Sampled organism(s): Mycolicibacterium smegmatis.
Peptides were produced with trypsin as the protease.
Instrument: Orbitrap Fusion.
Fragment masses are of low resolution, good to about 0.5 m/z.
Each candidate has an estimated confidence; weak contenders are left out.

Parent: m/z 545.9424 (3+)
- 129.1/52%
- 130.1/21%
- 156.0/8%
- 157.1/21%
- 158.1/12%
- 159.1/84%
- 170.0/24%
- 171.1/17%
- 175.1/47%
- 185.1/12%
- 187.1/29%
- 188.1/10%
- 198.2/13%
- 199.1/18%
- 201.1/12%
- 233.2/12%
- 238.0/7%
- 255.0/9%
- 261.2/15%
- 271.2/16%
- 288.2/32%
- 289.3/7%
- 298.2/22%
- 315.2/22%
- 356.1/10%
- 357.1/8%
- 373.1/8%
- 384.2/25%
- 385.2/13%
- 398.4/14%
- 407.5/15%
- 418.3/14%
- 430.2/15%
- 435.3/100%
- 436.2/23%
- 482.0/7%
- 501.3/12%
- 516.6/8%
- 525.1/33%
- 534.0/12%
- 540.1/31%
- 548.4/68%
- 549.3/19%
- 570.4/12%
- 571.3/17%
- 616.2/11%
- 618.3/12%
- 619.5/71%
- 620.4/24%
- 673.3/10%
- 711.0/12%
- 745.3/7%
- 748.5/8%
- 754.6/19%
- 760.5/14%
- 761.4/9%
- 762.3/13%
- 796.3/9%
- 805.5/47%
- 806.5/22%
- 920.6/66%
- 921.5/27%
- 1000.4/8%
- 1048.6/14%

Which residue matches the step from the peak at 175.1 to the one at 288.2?
The difference is 113.1, which corresponds to leucine or isoleucine (L/I), residue mass 113.1.

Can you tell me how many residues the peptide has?
A total of 14 residues.

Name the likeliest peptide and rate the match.
- QSGEWKDGEALFLR (prob. 0.99)

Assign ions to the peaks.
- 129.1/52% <n/a>
- 130.1/21% <n/a>
- 156.0/8% <n/a>
- 157.1/21% <y1-H2O>
- 158.1/12% <n/a>
- 159.1/84% <immonium W>
- 170.0/24% <n/a>
- 171.1/17% <n/a>
- 175.1/47% <y1>
- 185.1/12% <n/a>
- 187.1/29% <n/a>
- 188.1/10% <n/a>
- 198.2/13% <b2-H2O>
- 199.1/18% <b2-NH3>
- 201.1/12% <n/a>
- 233.2/12% <n/a>
- 238.0/7% <n/a>
- 255.0/9% <n/a>
- 261.2/15% <n/a>
- 271.2/16% <y2-NH3>
- 288.2/32% <y2>
- 289.3/7% <n/a>
- 298.2/22% <n/a>
- 315.2/22% <n/a>
- 356.1/10% <n/a>
- 357.1/8% <n/a>
- 373.1/8% <n/a>
- 384.2/25% <b4-H2O>
- 385.2/13% <n/a>
- 398.4/14% <n/a>
- 407.5/15% <n/a>
- 418.3/14% <y3-NH3>
- 430.2/15% <n/a>
- 435.3/100% <y3>
- 436.2/23% <y3 M+1>
- 482.0/7% <n/a>
- 501.3/12% <n/a>
- 516.6/8% <n/a>
- 525.1/33% <y9++>
- 534.0/12% <n/a>
- 540.1/31% <parent-H2O+++>
- 548.4/68% <y4>
- 549.3/19% <y4 M+1>
- 570.4/12% <b5-H2O>
- 571.3/17% <n/a>
- 616.2/11% <n/a>
- 618.3/12% <n/a>
- 619.5/71% <y5>
- 620.4/24% <y5 M+1>
- 673.3/10% <n/a>
- 711.0/12% <y12++>
- 745.3/7% <y13-H2O++>
- 748.5/8% <y6>
- 754.6/19% <y13++>
- 760.5/14% <n/a>
- 761.4/9% <n/a>
- 762.3/13% <n/a>
- 796.3/9% <n/a>
- 805.5/47% <y7>
- 806.5/22% <y7 M+1>
- 920.6/66% <y8>
- 921.5/27% <y8 M+1>
- 1000.4/8% <b9-NH3>
- 1048.6/14% <y9>

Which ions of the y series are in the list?
y1, y2, y3, y4, y5, y6, y7, y8, y9, y12 and y13.

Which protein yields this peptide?
Single-stranded DNA-binding protein (ssb, Q9AFI5), residues 43 to 56.

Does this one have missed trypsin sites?
Cleavage did not occur after K6; the total is 1.